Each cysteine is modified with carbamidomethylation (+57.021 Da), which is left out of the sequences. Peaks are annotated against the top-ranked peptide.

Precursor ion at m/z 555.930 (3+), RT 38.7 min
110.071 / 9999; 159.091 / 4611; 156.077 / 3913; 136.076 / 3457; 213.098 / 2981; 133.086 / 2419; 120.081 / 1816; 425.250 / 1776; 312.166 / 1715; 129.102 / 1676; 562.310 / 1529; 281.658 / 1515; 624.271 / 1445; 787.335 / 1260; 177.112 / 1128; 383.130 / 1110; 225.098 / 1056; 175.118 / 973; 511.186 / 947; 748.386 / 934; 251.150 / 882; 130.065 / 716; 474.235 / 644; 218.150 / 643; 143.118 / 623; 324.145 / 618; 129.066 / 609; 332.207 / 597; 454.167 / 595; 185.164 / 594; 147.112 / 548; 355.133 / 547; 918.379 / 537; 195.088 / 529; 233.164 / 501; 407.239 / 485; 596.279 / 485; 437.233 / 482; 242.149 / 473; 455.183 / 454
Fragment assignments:
156.08,y1
213.10,y2
312.17,y3
425.25,y4
562.31,y5
281.66,y5(2+)
748.39,y6
474.24,y12(3+)
383.13,b3
454.17,b4
511.19,b5
624.27,b6
787.34,b7
918.38,b8
195.09,y2-18
407.24,y4-18
355.13,a3
596.28,a6
129.07,internal AG
225.10,internal SH
242.15,internal AGL
251.15,internal HL
324.15,internal WH
455.18,internal MWH
110.07,imm(H)
136.08,imm(Y)
159.09,imm(W)
Call: (carb)-DSHAGLYMWHLVGH
Reliability: very likely, 90%
Chemical formula: C75H104N22O20S
Bonds covered: 12 of 13
Source protein: Secreted and transmembrane protein 1 (SECTM1, Q8WVN6)
Residues: 109-122
Protein's organism: Homo sapiens

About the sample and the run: The sample was taken from Homo sapiens. The spectra were recorded with HCD fragmentation.